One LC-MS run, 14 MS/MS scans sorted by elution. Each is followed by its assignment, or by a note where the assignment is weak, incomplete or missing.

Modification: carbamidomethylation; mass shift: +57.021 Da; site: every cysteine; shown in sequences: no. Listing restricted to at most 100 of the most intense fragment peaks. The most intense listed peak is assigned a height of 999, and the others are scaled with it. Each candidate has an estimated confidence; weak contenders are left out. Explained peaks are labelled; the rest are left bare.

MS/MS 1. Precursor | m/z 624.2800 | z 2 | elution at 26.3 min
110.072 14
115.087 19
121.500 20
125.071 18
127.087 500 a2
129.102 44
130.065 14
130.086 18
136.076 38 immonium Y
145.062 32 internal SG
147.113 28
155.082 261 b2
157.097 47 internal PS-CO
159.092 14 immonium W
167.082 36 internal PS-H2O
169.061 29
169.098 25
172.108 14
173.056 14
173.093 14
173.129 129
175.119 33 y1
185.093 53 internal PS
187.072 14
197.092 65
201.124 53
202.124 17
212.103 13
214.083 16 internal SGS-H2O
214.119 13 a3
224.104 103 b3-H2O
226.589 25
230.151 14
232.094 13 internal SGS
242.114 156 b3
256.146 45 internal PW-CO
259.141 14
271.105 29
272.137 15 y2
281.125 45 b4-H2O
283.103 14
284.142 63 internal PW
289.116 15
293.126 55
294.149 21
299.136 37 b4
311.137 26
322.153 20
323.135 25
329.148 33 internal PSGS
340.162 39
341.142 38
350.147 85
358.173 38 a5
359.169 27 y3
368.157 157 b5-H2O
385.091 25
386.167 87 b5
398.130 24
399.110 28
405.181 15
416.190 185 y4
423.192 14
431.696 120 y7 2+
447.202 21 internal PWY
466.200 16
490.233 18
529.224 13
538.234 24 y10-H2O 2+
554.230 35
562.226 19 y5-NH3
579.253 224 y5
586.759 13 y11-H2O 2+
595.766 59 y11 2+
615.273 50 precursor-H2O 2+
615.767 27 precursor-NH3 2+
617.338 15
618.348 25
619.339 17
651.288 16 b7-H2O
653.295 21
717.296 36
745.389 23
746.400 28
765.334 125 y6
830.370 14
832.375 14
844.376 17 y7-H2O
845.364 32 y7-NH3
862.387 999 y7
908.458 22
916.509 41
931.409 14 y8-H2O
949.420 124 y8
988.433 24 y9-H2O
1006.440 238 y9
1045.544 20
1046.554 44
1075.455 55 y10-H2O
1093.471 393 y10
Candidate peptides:
1. GPSGSPWYGSD[Dehydrated]R	85%

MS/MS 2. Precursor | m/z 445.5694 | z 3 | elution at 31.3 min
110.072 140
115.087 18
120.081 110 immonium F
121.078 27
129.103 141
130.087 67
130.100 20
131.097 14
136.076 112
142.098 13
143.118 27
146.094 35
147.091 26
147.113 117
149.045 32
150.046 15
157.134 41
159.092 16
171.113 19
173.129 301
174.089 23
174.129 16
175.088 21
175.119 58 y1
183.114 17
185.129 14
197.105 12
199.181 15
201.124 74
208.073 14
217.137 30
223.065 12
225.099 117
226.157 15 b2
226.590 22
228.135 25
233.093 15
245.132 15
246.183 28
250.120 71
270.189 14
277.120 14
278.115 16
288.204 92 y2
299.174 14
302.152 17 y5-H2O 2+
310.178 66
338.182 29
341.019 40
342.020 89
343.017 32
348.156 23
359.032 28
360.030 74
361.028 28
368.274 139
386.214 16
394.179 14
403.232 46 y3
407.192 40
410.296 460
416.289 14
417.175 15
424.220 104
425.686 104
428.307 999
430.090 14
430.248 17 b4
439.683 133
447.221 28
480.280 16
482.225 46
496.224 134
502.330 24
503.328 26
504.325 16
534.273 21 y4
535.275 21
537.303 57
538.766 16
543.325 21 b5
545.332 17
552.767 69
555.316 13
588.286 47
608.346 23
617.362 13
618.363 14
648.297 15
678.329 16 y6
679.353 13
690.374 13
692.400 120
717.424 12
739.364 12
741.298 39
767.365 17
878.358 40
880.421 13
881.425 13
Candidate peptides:
1. KPFGINGSMDLR	90%

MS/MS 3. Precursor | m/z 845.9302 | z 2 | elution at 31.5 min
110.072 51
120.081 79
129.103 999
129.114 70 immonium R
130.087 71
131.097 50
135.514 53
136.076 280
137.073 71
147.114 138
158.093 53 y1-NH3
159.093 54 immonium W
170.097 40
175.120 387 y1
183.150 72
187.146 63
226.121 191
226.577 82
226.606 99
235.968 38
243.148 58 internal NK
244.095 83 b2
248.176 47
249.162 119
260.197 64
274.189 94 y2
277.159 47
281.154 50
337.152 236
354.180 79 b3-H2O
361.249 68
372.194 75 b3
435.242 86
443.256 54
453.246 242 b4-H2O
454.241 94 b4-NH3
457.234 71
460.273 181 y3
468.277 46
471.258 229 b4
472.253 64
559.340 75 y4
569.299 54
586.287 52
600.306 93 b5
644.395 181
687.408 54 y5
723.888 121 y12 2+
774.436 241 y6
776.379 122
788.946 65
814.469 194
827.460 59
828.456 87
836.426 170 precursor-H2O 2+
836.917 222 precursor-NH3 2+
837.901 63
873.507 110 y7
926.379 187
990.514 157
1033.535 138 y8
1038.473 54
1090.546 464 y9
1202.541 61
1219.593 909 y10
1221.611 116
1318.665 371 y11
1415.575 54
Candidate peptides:
1. ENKVEGCVSQVWVR as its M+1 isotope	99%

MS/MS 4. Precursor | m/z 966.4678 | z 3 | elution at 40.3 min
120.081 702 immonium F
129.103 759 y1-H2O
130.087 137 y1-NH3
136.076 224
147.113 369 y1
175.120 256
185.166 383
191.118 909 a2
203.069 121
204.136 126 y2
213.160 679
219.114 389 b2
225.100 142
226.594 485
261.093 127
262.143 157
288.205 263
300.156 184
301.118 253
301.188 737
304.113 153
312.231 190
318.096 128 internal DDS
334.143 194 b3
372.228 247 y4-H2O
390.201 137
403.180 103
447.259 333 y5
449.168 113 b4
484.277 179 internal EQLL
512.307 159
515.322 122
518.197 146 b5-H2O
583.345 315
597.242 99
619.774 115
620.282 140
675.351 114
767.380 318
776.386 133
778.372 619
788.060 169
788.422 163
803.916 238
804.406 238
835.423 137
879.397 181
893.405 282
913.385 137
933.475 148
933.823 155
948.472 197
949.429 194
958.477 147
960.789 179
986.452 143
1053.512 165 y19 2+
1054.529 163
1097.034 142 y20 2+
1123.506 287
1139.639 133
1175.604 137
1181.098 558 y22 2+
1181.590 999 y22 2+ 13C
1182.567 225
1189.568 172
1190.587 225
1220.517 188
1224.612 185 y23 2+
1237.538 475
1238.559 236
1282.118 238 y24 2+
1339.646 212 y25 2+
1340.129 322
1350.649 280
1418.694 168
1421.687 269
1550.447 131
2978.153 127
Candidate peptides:
1. AFDDSPASSAEMEKEKQEQLLDGVSGK as its M+1 isotope	90%

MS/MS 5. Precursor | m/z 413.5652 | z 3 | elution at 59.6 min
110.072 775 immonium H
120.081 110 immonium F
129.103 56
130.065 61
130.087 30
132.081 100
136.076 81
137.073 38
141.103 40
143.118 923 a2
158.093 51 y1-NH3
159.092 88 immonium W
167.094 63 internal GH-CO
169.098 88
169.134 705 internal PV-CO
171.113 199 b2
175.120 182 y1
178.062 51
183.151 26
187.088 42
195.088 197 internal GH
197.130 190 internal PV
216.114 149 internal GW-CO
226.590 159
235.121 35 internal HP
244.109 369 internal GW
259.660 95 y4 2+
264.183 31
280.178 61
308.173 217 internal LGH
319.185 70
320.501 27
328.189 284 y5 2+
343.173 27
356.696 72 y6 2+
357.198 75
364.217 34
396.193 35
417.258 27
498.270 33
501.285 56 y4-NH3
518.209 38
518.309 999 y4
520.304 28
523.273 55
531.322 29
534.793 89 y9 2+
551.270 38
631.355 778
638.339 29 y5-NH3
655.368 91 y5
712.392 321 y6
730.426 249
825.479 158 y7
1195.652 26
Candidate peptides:
1. AVGWLGHPVFR	99%

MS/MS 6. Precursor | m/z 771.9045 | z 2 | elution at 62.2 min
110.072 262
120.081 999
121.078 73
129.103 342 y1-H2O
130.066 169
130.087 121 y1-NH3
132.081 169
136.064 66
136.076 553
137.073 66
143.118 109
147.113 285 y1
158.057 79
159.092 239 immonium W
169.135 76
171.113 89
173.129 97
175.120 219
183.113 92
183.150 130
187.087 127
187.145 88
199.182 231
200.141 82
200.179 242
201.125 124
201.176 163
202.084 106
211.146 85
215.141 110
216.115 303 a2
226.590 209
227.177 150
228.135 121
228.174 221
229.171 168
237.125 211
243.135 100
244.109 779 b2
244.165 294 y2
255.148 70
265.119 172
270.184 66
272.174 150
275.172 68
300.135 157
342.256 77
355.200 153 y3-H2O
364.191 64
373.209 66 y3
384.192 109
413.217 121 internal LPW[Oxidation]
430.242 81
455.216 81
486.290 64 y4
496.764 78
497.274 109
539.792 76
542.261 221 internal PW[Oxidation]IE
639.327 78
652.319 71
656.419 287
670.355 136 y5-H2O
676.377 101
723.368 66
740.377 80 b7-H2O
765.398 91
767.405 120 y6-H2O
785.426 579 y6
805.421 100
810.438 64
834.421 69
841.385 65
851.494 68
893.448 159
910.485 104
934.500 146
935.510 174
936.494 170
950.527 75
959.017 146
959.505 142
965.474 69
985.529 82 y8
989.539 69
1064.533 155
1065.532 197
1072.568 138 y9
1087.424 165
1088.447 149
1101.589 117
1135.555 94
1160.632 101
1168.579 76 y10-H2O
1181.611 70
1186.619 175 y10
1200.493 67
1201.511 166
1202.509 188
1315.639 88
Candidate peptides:
1. GWLNSSLPW[Oxidation]IEPK	70%
2. GWLNSSLP[Oxidation]WIEPK	5%

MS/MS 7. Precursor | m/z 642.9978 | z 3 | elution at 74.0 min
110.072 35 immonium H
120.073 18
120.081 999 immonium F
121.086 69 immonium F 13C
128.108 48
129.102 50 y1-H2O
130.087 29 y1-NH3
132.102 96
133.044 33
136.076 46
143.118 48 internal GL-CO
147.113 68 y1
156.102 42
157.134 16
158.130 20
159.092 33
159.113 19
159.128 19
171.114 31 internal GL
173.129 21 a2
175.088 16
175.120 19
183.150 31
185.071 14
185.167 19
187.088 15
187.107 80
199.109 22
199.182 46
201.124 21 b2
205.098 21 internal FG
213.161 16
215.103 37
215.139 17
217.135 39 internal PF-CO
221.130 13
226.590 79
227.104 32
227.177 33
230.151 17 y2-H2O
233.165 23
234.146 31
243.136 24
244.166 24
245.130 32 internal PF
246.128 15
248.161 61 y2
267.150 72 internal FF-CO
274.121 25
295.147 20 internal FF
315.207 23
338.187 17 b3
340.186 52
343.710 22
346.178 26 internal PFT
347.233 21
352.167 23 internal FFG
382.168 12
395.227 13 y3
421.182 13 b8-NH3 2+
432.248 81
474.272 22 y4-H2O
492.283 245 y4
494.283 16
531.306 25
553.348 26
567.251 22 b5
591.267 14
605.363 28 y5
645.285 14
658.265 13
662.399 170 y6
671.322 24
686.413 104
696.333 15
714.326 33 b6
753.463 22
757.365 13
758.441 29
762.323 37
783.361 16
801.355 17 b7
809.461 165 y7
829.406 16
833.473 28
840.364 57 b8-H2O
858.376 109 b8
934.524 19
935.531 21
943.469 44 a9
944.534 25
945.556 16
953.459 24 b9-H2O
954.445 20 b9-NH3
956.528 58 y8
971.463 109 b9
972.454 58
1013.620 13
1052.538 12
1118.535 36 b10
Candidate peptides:
1. TVHNN[Deamidated]FSGLFFGLPFTK	55%
2. TVHN[Deamidated]NFSGLFFGLPFTK	45%

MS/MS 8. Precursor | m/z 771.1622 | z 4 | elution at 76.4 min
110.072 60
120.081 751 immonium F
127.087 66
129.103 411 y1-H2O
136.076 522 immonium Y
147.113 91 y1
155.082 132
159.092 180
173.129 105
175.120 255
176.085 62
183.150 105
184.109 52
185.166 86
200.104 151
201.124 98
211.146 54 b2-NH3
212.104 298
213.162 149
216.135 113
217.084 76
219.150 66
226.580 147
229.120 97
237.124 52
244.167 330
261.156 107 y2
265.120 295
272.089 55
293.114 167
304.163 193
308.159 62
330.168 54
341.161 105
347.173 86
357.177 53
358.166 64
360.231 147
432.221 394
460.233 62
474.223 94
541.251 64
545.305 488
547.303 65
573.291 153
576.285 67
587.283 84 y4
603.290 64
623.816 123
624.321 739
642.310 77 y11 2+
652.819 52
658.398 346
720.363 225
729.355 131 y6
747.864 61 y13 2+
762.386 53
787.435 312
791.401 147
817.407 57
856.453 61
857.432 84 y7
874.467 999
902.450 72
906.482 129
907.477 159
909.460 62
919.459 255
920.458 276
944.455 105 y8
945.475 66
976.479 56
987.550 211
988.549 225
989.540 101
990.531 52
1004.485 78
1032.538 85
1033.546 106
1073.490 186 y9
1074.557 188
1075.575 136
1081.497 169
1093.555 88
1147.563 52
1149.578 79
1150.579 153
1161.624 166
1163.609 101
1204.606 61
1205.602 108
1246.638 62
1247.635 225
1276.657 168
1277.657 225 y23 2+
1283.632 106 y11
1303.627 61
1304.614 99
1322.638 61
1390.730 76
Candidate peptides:
1. VKDALVQFETALSLAPNPIESQAAYYNK as its M+1 isotope	85%

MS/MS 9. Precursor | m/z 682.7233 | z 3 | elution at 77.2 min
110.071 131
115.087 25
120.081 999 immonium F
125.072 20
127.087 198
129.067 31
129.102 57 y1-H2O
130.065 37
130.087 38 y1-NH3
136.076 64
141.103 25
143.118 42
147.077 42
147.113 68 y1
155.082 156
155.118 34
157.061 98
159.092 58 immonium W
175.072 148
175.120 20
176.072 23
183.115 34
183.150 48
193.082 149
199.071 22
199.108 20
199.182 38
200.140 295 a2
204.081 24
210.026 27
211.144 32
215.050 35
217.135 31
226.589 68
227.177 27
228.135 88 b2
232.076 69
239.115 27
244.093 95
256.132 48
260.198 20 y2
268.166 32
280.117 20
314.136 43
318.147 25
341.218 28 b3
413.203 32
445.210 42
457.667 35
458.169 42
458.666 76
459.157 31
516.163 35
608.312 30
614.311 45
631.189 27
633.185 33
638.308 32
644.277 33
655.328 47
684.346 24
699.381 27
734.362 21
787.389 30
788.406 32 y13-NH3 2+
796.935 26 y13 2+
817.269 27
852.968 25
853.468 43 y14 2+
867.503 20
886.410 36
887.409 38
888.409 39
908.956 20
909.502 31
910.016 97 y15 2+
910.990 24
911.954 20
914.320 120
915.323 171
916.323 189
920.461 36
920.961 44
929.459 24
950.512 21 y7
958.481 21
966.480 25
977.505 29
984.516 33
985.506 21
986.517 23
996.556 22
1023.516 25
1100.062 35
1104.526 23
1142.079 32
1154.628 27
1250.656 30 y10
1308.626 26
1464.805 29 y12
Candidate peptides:
1. NILLQTIGDKFELWN[Deamidated]LK	50%

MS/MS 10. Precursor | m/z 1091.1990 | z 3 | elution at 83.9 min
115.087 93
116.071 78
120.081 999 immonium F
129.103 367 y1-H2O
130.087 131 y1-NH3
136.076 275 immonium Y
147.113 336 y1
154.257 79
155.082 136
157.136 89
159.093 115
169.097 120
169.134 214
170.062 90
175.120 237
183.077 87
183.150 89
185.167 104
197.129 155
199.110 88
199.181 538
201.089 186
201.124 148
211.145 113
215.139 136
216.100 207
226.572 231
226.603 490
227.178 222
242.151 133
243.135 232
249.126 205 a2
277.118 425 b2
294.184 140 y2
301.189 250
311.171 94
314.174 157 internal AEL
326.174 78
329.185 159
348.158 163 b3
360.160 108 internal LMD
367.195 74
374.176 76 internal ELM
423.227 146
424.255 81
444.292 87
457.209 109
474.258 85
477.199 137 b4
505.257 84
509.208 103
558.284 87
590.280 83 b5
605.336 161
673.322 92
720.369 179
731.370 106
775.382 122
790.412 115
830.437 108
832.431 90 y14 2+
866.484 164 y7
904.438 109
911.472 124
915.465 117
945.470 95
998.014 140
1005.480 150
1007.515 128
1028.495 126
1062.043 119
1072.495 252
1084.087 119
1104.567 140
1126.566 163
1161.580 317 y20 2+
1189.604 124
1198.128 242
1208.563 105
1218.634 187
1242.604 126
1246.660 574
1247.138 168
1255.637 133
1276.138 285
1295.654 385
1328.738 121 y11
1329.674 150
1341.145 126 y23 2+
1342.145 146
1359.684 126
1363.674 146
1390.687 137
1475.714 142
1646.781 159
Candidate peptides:
1. FEAELMDLAEQQDSSFTYSIVRPTAFFK as its M+1 isotope	85%

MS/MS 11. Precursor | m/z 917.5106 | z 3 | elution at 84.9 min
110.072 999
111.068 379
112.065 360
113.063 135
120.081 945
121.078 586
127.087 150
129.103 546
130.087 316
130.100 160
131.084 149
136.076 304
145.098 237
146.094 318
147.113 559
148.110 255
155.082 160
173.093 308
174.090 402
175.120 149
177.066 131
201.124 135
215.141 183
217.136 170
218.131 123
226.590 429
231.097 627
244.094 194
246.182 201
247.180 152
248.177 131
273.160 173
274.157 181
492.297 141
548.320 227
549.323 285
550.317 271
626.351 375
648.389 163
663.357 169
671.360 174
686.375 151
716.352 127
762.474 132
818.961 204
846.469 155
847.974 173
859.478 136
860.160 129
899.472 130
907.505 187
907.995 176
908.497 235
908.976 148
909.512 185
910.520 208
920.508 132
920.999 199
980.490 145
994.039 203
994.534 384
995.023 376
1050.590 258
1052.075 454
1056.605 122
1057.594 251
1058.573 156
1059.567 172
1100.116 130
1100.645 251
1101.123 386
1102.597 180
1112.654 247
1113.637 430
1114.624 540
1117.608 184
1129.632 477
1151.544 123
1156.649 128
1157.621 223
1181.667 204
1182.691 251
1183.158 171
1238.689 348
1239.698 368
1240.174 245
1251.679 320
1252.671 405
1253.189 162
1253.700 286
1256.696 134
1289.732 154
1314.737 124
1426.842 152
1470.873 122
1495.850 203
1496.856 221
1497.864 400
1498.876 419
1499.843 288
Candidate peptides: no peptide assigned

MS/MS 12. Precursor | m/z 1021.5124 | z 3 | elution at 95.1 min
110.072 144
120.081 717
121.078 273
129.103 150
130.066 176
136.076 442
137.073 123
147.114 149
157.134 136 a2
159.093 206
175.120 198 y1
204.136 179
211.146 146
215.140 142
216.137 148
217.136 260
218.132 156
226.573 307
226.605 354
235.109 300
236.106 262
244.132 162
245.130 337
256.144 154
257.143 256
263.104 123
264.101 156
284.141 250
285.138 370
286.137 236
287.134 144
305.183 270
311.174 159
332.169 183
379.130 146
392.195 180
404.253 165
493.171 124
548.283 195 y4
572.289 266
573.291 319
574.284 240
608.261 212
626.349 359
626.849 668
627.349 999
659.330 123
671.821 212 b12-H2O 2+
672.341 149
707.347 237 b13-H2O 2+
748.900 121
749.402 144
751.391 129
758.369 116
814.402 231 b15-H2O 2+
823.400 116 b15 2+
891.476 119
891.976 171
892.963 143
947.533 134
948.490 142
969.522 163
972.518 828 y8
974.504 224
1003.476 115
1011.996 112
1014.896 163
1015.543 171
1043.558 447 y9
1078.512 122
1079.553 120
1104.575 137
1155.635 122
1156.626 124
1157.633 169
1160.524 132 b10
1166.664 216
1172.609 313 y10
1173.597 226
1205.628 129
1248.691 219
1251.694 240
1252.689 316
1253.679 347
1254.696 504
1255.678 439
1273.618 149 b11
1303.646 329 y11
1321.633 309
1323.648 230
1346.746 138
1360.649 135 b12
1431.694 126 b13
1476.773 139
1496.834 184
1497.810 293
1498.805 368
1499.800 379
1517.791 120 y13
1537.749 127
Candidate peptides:
1. ALDMIREDSELSALTLMEAPLVDMEIR as its M+1 isotope	90%

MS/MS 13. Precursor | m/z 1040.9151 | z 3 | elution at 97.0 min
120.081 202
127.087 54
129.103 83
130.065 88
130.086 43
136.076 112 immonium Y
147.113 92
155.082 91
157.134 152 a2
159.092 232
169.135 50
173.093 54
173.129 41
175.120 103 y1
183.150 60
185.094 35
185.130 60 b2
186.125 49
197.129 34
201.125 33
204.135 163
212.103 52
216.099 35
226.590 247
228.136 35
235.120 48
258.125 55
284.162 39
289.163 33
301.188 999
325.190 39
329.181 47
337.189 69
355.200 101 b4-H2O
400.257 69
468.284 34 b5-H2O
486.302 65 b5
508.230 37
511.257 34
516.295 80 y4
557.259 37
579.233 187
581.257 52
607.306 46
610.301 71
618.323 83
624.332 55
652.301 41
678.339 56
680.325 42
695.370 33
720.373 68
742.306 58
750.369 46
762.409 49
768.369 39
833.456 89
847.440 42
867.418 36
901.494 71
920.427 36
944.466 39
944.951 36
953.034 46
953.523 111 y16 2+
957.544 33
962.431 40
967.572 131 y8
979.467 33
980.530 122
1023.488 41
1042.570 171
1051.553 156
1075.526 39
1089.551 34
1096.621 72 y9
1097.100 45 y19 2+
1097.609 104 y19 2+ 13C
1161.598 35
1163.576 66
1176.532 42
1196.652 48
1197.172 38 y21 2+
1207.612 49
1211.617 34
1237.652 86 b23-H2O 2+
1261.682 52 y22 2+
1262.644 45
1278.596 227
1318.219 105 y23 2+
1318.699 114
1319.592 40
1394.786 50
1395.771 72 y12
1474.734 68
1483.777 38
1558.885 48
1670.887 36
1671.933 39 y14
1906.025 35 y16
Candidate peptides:
1. AISTILESISSLPHLYGQ[Deamidated]IEPQLLPIMR	80%

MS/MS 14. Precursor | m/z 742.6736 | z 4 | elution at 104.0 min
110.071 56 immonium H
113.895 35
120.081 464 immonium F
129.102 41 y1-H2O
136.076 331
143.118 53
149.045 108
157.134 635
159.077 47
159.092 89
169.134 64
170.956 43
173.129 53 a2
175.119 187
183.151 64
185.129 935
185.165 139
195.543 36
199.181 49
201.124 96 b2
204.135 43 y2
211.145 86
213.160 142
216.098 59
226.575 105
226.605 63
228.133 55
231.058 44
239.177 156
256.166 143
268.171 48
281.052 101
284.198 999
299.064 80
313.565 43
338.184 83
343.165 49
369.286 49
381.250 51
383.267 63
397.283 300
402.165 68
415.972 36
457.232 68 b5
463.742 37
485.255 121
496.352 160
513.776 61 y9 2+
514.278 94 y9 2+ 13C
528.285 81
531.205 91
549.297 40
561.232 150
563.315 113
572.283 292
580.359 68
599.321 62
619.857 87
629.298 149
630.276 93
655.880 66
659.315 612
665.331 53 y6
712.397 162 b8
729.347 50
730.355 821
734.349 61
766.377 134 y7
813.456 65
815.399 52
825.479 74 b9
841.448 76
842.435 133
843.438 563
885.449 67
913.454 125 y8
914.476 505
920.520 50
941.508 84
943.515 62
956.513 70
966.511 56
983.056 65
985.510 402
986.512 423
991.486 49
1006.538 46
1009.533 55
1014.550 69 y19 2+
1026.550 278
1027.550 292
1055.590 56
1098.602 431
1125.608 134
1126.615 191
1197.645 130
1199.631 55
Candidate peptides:
1. ISGAQLAAILPLAVVHTLGNLFTNM[Oxidation]SLGK as its M+2 isotope	75%

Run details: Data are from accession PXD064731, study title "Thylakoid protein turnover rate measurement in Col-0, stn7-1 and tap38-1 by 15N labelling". This one is from Arabidopsis thaliana. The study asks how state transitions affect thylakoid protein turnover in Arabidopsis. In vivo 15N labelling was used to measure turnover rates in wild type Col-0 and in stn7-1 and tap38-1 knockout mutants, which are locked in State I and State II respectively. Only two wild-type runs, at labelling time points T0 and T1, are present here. Sample conditions: strain: Col-0; genotype: wild type; treatment: 15N metabolic labelling. Proteins were subjected to digestion with trypsin. The peptide ions were fragmented by HCD; the mass spectrometer was Orbitrap Exploris 240.